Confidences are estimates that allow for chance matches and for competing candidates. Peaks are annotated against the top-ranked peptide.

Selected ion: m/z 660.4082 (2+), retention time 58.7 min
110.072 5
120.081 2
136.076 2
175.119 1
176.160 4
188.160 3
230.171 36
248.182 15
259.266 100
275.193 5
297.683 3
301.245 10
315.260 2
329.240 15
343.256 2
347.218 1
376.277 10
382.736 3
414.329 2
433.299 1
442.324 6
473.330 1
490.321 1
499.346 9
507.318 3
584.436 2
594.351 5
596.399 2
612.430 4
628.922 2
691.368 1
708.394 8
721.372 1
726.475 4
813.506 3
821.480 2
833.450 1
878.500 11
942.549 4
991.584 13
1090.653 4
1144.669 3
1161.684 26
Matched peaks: 376.277 y1 +K[TMT6plex], 507.318 y2 +M, 594.351 y3 +S, 708.394 y4 +N, 821.480 y5 +I, 878.500 y6 +G, 991.584 y7 +I, 329.240 b1 +[TMT6plex]-V, 442.324 b2 +I, 499.346 b3 +G, 612.430 b4 +I, 726.475 b5 +N, 813.506 b6 +S, 691.368 y4-NH3, 301.245 a1, 414.329 a2, 584.436 a4, 230.171 cleaved tag
Assignment: [TMT6plex]-VIGINSMK[TMT6plex] (99%)
PTMs: a TMT 6/10/11-plex tag on the N-terminus and a TMT 6/10/11-plex tag on K8; Elemental formula: C53[13C]8H108N12[15N]2O15S; Precursor mass error: -2.3 ppm; Order not fixed by the main ion series: none

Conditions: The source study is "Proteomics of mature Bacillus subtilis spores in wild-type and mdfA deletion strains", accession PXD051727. Sample: Bacillus subtilis PY79. Proteins were proteolysed with trypsin. Acquisition instrument: Orbitrap Fusion.